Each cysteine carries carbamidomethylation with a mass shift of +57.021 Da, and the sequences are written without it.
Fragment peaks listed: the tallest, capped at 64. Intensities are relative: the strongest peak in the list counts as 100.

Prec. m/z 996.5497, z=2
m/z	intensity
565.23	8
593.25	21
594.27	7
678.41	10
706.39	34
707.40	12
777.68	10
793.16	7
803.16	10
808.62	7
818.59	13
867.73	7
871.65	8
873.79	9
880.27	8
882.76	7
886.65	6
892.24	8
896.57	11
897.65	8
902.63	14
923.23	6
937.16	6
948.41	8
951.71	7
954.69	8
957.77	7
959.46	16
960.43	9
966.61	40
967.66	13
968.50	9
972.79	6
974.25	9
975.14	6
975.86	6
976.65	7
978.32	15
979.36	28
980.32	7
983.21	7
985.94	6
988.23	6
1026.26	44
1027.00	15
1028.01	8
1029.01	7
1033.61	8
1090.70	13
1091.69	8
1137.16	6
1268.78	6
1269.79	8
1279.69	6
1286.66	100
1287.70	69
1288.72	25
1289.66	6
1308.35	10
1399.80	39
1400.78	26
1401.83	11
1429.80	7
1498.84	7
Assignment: AEGVHVLPVGPLFLQNSSK
Match probability: 99%
Not ruled out: none close
Modifications: none
Calculated monoisotopic mass: 1991.0840 Da
Explained intensity: 49%
Source protein: Glycosyltransferase (KP509_04G090700, A0A8T2UZE7)
Location: 236-254
Taxon: Ceratopteris richardii
Neutral mass: 1991.085 Da
Fragment annotation: 1033.61 [y9] | 1090.70 [y10] | 1286.66 [y12] | 1399.80 [y13] | 1498.84 [y14] | 818.59 [y15^2] | 896.57 [y17^2] | 593.25 [b6] | 706.39 [b7] | 902.63 [b9] | 959.46 [b10] | 1429.80 [b14] | 1268.78 [y12-H2O] | 565.23 [a6] | 678.41 [a7] | 594.27 [b6 iso1] | 707.40 [b7 iso1] | 960.43 [b10 iso1] | 1091.69 [y10 iso1] | 1287.70 [y12 iso1] | 1400.78 [y13 iso1]

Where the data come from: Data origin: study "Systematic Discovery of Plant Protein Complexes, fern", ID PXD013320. The sample material stems from Ceratopteris richardii. Frozen fronds powdered, extracted in Tris/NaCl/NP40 buffer, fractionated by SEC (BioSep SEC-s4000), SP3 bead digestion with trypsin, C18 desalting, Orbitrap Fusion data-dependent CID, 75 min gradient. Experimental condition: run type: fraction series; material: frond extract; extract: native extract, size exclusion chromatography. Protein cleavage by trypsin. Spectra were acquired on Orbitrap Fusion. The fragment scans are low resolution (about ±0.5 m/z).